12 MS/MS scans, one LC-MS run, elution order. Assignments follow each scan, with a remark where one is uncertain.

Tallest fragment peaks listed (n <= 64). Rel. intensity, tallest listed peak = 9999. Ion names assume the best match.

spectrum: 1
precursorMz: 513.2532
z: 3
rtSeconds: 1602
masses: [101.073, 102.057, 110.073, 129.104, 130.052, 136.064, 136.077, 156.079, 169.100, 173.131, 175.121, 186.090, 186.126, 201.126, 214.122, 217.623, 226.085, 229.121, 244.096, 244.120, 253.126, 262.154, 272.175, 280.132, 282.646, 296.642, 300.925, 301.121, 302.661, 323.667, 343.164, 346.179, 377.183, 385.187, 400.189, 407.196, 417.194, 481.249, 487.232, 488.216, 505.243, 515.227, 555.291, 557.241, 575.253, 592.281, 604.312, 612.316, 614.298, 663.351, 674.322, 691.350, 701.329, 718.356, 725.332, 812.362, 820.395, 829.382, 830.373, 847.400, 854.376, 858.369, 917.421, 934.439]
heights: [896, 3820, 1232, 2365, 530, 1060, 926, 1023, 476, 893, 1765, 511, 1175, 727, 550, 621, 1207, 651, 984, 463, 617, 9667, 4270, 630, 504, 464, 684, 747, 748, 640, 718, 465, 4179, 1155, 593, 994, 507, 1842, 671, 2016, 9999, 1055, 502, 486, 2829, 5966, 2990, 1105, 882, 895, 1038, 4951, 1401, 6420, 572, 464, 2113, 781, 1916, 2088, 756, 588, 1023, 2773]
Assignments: 175.121 y1; 262.154 y2; 377.183 y3; 505.243 y4; 253.126 y4++; 604.312 y5; 302.661 y5++; 718.356 y6; 847.400 y7; 407.196 b3; 592.281 b5; 296.642 b5++; 691.350 b6; 346.179 b6++; 820.395 b7; 934.439 b8; 487.232 y4-H2O; 488.216 y4-NH3; 244.120 y4-H2O++; 701.329 y6-NH3; 830.373 y7-NH3; 575.253 b5-NH3; 674.322 b6-NH3; 663.351 a6; 186.090 GQ internal; 186.126 NV-CO internal; 201.126 VE-CO internal; 214.122 NV internal; 226.085 EN-H2O internal; 229.121 VE internal; 244.096 EN internal; 301.121 DGQ internal; 343.164 VEN internal; 400.189 DGQV internal; 101.073 Imm-Q; 102.057 Imm-E; 136.077 Imm-Y
Interpretation: KYDGQVENVQDSR
Confidence in the match: 99%
Next best: n/a
Share of listed intensity explained: 75%
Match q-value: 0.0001
Measured neutral mass: 1536.738 Da

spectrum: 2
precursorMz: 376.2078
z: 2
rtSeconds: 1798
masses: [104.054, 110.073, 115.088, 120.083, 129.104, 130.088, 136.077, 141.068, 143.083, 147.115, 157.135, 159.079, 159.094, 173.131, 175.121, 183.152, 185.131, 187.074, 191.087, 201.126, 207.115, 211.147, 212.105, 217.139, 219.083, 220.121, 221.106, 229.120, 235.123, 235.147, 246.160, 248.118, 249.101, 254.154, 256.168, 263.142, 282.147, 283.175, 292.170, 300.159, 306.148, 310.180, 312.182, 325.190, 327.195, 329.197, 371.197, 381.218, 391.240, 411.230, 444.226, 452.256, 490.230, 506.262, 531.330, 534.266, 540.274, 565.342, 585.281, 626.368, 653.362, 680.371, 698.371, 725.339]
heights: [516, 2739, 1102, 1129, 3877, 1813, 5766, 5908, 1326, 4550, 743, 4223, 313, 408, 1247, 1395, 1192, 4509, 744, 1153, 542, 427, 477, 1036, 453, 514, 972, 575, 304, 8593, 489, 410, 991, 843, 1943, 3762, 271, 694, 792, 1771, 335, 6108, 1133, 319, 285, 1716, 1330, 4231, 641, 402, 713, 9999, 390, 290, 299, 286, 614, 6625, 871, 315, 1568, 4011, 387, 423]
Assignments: 147.115 y1; 310.180 y2; 381.218 y3; 452.256 y4; 565.342 y5; 283.175 y5++; 680.371 y6; 187.074 b2; 300.159 b3; 371.197 b4; 129.104 y1-H2O; 130.088 y1-NH3; 292.170 y2-H2O; 282.147 b3-H2O; 159.079 a2; 115.088 AA-CO internal; 143.083 AA internal; 157.135 IA-CO internal; 185.131 IA internal; 201.126 DI-CO internal; 229.120 DI internal; 256.168 IAA internal; 306.148 AAY internal; 136.077 Imm-Y
Interpretation: ADIAAYK
Confidence in the match: 99%
Next best: n/a
Share of listed intensity explained: 61%
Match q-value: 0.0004
From protein: 30S ribosomal protein S1 (rpsA, A0AB35G0T7)
Measured neutral mass: 750.401 Da

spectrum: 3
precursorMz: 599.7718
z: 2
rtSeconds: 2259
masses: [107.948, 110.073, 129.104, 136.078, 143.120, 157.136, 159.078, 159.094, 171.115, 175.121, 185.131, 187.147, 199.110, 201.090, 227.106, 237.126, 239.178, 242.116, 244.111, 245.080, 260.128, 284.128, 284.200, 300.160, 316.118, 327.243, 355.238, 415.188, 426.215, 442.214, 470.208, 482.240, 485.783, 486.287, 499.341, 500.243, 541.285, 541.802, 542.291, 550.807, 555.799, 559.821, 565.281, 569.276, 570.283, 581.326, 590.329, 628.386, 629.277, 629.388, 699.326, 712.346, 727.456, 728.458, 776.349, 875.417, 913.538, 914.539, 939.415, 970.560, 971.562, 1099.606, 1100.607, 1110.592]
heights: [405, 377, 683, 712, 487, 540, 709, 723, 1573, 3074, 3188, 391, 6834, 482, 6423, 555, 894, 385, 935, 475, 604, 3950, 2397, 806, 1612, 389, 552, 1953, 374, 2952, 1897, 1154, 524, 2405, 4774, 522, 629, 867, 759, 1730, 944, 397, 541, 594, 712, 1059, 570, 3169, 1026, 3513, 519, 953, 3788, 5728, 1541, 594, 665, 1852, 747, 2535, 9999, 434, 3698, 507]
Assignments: 175.121 y1; 482.240 y4; 629.277 y5; 776.349 y6; 939.415 y7; 470.208 y7++; 159.078 b2; 260.128 b3; 565.281 y5-CH4SO; 712.346 y6-CH4SO; 875.417 y7-CH4SO; 242.116 b3-H2O; 136.078 Imm-Y
Interpretation: TGTYFM[+15.9949]GYSR
Confidence in the match: 90%
Next best: n/a
Share of listed intensity explained: 13%
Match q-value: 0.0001
Measured neutral mass: 1197.529 Da

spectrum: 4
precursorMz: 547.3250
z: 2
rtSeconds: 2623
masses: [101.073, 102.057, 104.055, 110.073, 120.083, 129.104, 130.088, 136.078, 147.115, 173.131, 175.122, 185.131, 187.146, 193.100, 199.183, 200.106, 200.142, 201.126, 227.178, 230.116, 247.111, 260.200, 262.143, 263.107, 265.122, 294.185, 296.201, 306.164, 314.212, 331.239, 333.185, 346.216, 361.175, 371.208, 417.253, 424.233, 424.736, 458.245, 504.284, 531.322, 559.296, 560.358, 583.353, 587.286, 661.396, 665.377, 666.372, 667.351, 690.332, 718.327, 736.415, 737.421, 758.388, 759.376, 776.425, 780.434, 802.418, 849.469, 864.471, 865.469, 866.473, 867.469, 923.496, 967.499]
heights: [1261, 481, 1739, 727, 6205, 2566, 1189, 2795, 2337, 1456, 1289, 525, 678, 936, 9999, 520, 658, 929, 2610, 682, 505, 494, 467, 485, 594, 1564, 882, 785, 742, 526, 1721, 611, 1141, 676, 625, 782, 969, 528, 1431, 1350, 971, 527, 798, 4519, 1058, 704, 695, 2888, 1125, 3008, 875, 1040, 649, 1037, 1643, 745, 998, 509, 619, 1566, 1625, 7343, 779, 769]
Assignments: 147.115 y1; 346.216 y3; 417.253 y4; 504.284 y5; 667.351 y6; 780.434 y7; 867.469 y8; 227.178 b2; 314.212 b3; 129.104 y1-H2O; 130.088 y1-NH3; 200.142 y2-H2O; 201.126 y2-NH3; 296.201 b3-H2O; 199.183 a2; 101.073 Imm-Q; 136.078 Imm-Y
Interpretation: LISLYSAQAK
Confidence in the match: 99%
Next best: n/a
Share of listed intensity explained: 43%
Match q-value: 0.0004
Measured neutral mass: 1092.635 Da

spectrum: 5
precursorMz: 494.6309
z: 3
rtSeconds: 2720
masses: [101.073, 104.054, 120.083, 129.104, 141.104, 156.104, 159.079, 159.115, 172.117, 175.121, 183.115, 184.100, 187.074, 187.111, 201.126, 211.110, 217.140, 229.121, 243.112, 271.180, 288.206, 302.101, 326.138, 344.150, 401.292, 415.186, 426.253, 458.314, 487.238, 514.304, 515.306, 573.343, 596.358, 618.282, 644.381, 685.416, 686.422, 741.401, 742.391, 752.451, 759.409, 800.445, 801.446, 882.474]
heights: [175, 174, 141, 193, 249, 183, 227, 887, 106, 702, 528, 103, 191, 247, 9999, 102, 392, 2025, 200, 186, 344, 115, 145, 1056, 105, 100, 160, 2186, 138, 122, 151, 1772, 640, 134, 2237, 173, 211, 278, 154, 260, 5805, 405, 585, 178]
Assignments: 175.121 y1; 596.358 y5; 741.401 b8-NH3; 101.073 a2; 120.083 Imm-F
Interpretation: GAQALIFGKPIPNR
Confidence in the match: 60%
Next best: n/a
Measured neutral mass: 1480.871 Da

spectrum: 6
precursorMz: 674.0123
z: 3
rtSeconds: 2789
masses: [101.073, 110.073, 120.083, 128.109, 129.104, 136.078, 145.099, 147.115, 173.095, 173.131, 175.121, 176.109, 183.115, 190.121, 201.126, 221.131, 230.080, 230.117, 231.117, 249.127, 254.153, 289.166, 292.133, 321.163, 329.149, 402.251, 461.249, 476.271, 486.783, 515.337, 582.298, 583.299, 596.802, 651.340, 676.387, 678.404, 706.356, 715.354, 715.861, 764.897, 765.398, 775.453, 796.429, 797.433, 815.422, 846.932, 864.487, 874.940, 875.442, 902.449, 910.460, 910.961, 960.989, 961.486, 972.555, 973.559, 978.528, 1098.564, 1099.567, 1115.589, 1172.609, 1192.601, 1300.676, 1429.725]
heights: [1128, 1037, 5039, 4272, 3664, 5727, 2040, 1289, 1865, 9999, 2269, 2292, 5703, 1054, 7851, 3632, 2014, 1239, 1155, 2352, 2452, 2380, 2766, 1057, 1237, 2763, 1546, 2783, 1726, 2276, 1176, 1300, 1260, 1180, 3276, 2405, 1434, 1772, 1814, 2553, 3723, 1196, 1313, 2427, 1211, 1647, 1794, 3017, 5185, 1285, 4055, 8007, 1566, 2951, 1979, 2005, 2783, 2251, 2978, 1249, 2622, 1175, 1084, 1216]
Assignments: 175.121 y1; 289.166 y2; 402.251 y3; 515.337 y4; 678.404 y5; 864.487 y6; 978.528 y7; 1115.589 y8; 1172.609 y9; 1300.676 y10; 1429.725 y11; 764.897 y12++; 874.940 y14++; 910.460 y15++; 960.989 y16++; 201.126 b2; 1098.564 y8-NH3; 706.356 y11-H2O++; 183.115 b2-H2O; 254.153 b3-H2O; 173.131 a2; 145.099 TA-CO internal; 173.095 TA internal; 230.117 TAG internal; 292.133 AGY internal; 101.073 Imm-Q; 110.073 Imm-H; 136.078 Imm-Y; 765.398 y12++ isotope; 875.442 y14++ isotope; 910.961 y15++ isotope; 961.486 y16++ isotope; 1099.567 y8-NH3 isotope
Interpretation: VTAGYVEQGHNWYIINR
Confidence in the match: 99%
Next best: n/a
Share of listed intensity explained: 63%
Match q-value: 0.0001
From protein: Cell division protein DivIB (divIB, A0ABM9UZ44)
Measured neutral mass: 2019.015 Da

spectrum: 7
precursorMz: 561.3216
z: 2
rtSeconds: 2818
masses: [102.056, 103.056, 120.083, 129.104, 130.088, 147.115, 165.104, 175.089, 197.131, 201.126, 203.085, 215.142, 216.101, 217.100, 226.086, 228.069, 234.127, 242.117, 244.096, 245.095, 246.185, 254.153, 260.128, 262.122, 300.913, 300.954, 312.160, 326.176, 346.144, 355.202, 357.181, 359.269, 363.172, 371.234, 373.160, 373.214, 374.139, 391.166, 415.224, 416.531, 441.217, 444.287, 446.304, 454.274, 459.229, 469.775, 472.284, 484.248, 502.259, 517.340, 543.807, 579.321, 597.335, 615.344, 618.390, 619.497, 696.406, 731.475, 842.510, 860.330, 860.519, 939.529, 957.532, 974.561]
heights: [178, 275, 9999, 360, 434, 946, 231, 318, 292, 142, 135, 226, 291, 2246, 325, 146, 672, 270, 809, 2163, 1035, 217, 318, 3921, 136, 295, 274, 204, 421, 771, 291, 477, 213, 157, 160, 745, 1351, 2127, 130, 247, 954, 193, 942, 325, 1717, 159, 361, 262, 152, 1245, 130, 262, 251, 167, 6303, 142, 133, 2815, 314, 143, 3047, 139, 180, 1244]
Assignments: 147.115 y1; 246.185 y2; 359.269 y3; 446.304 y4; 517.340 y5; 618.390 y6; 731.475 y7; 860.519 y8; 974.561 y9; 262.122 b2; 391.166 b3; 129.104 y1-H2O; 130.088 y1-NH3; 842.510 y8-H2O; 957.532 y9-NH3; 245.095 b2-NH3; 373.160 b3-H2O; 374.139 b3-NH3; 234.127 a2; 363.172 a3; 197.131 IT-H2O internal; 201.126 SL internal; 215.142 IT internal; 216.101 NE-CO internal; 226.086 NE-H2O internal; 242.117 TAS-H2O internal; 244.096 NE internal; 260.128 TAS internal; 357.181 NEI internal; 371.234 ASLV internal; 373.214 ITAS internal; 415.224 EITA internal; 102.056 Imm-E; 120.083 Imm-F
Interpretation: FNEITASLVK
Confidence in the match: 99%
Next best: n/a
Share of listed intensity explained: 79%
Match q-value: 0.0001
Measured neutral mass: 1120.629 Da

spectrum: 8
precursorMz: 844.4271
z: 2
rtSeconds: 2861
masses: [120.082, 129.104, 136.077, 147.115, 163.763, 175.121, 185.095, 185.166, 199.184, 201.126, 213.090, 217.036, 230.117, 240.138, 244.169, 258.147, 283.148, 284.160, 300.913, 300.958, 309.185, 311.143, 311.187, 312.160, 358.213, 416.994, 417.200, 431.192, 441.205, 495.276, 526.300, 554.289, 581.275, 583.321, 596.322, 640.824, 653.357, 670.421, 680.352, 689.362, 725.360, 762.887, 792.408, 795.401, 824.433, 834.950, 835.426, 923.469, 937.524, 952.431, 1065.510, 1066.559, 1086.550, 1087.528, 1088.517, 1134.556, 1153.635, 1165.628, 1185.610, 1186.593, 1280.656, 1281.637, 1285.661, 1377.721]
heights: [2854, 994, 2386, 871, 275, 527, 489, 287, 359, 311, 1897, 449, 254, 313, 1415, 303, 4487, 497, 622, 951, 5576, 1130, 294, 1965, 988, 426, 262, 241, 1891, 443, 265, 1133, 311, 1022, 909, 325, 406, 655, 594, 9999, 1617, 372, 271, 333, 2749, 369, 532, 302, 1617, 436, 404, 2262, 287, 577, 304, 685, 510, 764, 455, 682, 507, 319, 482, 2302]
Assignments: 147.115 y1; 244.169 y2; 358.213 y3; 495.276 y4; 596.322 y5; 725.360 y6; 824.433 y7; 937.524 y8; 1066.559 y9; 1165.628 y10; 583.321 y10++; 1280.656 y11; 640.824 y11++; 1377.721 y12; 689.362 y12++; 762.887 y13++; 311.143 b2; 129.104 y1-H2O; 680.352 y12-H2O++; 283.148 a2; 835.426 prec-H2O++; 185.095 PD-CO internal; 213.090 PD internal; 312.160 PDV internal; 441.205 PDVE internal; 554.289 PDVEI internal; 653.357 PDVEIV internal; 120.082 Imm-F; 136.077 Imm-Y
Interpretation: YFPDVEIVETHNPK
Confidence in the match: 90%
Next best: n/a
Share of listed intensity explained: 71%
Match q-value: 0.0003
Measured neutral mass: 1686.840 Da

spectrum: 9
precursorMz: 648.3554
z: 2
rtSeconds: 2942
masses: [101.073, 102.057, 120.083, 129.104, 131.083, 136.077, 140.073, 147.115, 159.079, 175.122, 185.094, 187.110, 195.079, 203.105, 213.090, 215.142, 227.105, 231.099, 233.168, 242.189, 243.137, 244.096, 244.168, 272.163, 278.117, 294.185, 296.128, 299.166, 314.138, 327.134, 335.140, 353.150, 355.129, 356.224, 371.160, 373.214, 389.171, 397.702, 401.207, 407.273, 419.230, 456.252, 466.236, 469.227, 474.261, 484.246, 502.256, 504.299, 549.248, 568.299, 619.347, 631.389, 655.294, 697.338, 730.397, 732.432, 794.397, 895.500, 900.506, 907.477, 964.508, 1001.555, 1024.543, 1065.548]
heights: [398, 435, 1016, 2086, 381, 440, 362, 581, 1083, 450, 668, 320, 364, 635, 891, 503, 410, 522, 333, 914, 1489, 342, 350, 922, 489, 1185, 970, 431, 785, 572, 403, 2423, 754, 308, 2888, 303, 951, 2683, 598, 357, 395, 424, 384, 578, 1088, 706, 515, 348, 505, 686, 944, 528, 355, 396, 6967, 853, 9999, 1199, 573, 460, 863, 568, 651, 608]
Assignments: 147.115 y1; 419.230 y4; 619.347 y6; 732.432 y7; 895.500 y8; 1024.543 y9; 159.079 b2; 272.163 b3; 401.207 b4; 129.104 y1-H2O; 131.083 a2; 244.168 a3; 373.214 a4; 102.057 Imm-E; 136.077 Imm-Y
Interpretation: SALEYLSINSAK
Confidence in the match: 90%
Next best: n/a
Share of listed intensity explained: 18%
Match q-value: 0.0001
Measured neutral mass: 1294.696 Da
Probably co-isolated: ETTGLPEVFM[+15.9949]R/2 at m/z 648.33, with 175.122 y1; 231.099 b2; 389.171 b4; 469.227 y3; 502.256 b5; 568.299 y4; 697.338 y5; 794.397 y6; 907.477 y7; 964.508 y8; 1065.548 y9

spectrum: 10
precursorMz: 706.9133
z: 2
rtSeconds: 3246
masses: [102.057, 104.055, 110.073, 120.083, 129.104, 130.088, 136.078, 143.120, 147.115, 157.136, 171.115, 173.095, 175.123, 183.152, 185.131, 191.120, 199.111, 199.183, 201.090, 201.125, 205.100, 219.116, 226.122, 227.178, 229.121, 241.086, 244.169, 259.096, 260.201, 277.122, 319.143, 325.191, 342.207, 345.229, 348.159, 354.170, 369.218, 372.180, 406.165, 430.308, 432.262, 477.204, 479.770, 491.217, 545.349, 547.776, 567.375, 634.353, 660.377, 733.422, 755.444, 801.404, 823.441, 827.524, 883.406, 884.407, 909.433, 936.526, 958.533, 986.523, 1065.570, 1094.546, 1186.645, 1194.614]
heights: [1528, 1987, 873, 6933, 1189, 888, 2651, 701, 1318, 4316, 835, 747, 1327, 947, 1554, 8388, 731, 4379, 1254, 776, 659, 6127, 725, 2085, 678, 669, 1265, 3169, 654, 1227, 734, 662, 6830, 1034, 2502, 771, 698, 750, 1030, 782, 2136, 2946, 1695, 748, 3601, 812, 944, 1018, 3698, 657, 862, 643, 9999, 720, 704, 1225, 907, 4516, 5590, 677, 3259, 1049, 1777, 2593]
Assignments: 147.115 y1; 634.353 y6; 733.422 y7; 958.533 y9; 479.770 y9++; 1186.645 y11; 227.178 b2; 342.207 b3; 129.104 y1-H2O; 130.088 y1-NH3; 199.183 a2; 325.191 PQV internal; 102.057 Imm-E
Interpretation: LIDLPQVSSLAEK
Confidence in the match: 99%
Next best: n/a
Share of listed intensity explained: 23%
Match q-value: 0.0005
Measured neutral mass: 1411.812 Da

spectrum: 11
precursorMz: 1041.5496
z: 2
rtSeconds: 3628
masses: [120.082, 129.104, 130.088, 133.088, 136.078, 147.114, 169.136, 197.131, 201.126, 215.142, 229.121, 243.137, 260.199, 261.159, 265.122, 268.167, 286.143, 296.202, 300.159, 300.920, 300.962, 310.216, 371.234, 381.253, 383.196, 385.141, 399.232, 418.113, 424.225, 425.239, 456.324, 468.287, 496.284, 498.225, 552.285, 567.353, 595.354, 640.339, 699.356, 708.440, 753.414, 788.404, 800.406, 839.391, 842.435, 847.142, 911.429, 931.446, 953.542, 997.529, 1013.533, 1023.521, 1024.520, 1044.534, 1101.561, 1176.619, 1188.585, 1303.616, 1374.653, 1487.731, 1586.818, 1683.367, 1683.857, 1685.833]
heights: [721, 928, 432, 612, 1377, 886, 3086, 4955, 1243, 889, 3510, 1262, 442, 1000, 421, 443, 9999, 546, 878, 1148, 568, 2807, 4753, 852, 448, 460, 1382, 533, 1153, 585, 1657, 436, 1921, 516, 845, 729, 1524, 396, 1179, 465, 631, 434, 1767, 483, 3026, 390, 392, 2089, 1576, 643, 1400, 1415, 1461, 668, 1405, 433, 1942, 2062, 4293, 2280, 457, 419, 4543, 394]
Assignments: 147.114 y1; 261.159 y2; 424.225 y3; 552.285 y4; 699.356 y5; 800.406 y6; 931.446 y7; 1044.534 y8; 1101.561 y9; 1188.585 y10; 1303.616 y11; 1374.653 y12; 1487.731 y13; 1586.818 y14; 1683.857 y15; 842.435 y15++; 229.121 b2; 286.143 b3; 399.232 b4; 496.284 b5; 595.354 b6; 708.440 b7; 129.104 y1-H2O; 130.088 y1-NH3; 201.126 a2; 371.234 a4; 468.287 a5; 169.136 PV-CO internal; 197.131 PV internal; 268.167 GLP internal; 300.159 EGL internal; 310.216 LPV internal; 381.253 PVIA internal; 120.082 Imm-F; 136.078 Imm-Y
Interpretation: VEGLPVIADSGIMTFQYNK
Confidence in the match: 99%
Next best: n/a
Share of listed intensity explained: 77%
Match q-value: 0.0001
Measured neutral mass: 2081.085 Da

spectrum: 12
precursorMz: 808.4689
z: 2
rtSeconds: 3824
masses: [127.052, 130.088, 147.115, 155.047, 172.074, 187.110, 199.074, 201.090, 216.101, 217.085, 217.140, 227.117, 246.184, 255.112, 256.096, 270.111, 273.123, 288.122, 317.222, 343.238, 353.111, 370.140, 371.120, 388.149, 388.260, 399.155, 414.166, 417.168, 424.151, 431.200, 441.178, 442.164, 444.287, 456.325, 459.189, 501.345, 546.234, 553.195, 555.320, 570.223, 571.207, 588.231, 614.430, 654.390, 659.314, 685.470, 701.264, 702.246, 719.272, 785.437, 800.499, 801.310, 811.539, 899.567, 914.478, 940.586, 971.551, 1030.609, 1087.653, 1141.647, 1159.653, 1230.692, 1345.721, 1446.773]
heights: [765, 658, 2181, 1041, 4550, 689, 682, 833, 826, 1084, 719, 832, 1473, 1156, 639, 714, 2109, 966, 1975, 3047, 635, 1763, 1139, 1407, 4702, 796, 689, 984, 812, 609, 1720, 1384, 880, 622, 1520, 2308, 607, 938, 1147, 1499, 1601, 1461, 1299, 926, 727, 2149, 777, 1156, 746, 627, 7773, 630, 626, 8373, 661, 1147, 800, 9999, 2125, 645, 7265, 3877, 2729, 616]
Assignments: 147.115 y1; 246.184 y2; 343.238 y3; 456.325 y4; 811.539 y7; 940.586 y8; 1087.653 y9; 187.110 b2; 130.088 y1-NH3; 399.155 b4-NH3; 659.314 b6-NH3
Interpretation: VSDNLFELELLPVK
Confidence in the match: 90%
Next best: n/a
Share of listed intensity explained: 13%
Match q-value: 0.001
From protein: ATP-binding protein (C122C_0847, A0A9Q3XUI2)
Measured neutral mass: 1614.923 Da
Probably co-isolated: GNTDAEMVDALIAAVK/2 at m/z 809.42, with 172.074 b2; 273.123 b3; 317.222 y3; 388.149 b4; 388.260 y4; 459.189 b5; 501.345 y5; 588.231 b6; 614.430 y6; 685.470 y7; 719.272 b7; 800.499 y8; 899.567 y9; 1030.609 y10; 1159.653 y11; 1230.692 y12; 1345.721 y13; 1446.773 y14

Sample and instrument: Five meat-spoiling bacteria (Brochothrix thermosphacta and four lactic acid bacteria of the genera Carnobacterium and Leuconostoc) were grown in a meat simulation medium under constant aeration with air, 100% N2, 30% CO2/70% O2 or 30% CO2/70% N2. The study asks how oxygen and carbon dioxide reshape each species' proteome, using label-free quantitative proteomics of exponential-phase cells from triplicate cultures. Cells lysed in 8 M urea by bead beating, reduced (DTT), alkylated (chloroacetamide), trypsin digested, desalted; nanoLC C18 50 min gradient on Q Exactive HF-X, DDA, HCD, positive mode, label-free quantification. Sample conditions: material: bacterial cells; medium: meat simulation medium; time: exponential growth phase. Enzymatic digestion was performed using trypsin. Instrument: Q Exactive HF-X (fragmentation by HCD).